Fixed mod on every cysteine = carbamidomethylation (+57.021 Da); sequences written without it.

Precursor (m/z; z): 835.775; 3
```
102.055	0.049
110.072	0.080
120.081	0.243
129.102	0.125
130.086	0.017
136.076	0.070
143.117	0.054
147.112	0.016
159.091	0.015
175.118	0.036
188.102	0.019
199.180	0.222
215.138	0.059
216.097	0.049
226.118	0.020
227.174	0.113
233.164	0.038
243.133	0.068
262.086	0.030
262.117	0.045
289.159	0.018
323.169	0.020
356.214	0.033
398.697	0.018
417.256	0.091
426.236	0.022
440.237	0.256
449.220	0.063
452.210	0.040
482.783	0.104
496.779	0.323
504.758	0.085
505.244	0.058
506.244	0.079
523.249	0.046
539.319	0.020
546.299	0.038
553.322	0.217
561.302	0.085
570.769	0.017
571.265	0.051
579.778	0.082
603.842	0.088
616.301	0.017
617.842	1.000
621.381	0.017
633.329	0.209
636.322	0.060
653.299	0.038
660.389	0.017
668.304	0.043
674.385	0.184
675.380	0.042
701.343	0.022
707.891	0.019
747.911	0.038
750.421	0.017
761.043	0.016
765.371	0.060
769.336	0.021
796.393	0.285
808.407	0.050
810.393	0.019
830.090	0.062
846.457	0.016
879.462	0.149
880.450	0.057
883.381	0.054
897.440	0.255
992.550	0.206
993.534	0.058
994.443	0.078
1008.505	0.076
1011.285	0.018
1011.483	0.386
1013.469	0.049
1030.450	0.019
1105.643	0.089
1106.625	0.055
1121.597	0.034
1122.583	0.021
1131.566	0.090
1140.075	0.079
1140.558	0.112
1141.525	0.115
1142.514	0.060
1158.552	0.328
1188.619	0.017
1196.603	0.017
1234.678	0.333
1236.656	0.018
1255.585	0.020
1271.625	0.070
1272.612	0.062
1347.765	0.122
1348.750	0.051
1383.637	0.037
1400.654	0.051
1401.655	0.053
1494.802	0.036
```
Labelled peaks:
102.055  imm. E
110.072  imm. H
120.081  imm. F
129.102  y1-H2O
130.086  y1-NH3
136.076  imm. Y
147.112  y1
188.102  internal NT-CO
199.180  a2
215.138  internal IT
216.097  internal NT
227.174  b2
243.133  internal EI
262.117  internal FN
356.214  internal EII
398.697  y6(2+)
417.256  y3
440.237  b7(2+)
449.220  y7(2+)
496.779  b8(2+)
506.244  y8(2+)
546.299  y4
553.322  b9(2+)
570.769  y9-H2O(2+)
571.265  y9-NH3(2+)
579.778  y9(2+)
616.301  y5-NH3
617.842  b10(2+)
621.381  b5
633.329  y5
636.322  y10(2+)
674.385  b11(2+)
747.911  b12(2+)
750.421  b6
796.393  y6
830.090  precursor-NH3(3+)
846.457  b14-H2O(2+)
879.462  b7
897.440  y7
992.550  b8
1011.483  y8
1105.643  b9
1131.566  y18-NH3(2+)
1140.075  y18(2+)
1141.525  y9-NH3
1158.552  y9
1196.603  y19(2+)
1234.678  b10
1271.625  y10
1347.765  b11
1383.637  y11-NH3
Leading candidate: IITHREEIIEIFNTYSENRK [99%]
Mods: none
Formula: C111H177N31O35
Calculated monoisotopic mass: 2504.3023 Da
Explained intensity: 76%
Protein match: 1-phosphatidylinositol 4,5-bisphosphate phosphodiesterase zeta-1 (PLCZ1, Q86YW0)
Position in protein: 66-85

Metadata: The sample was obtained from Homo sapiens. Conditions of this sample: material: ejaculated spermatozoa. Digestion protease: trypsin. The spectra were recorded with HCD fragmentation.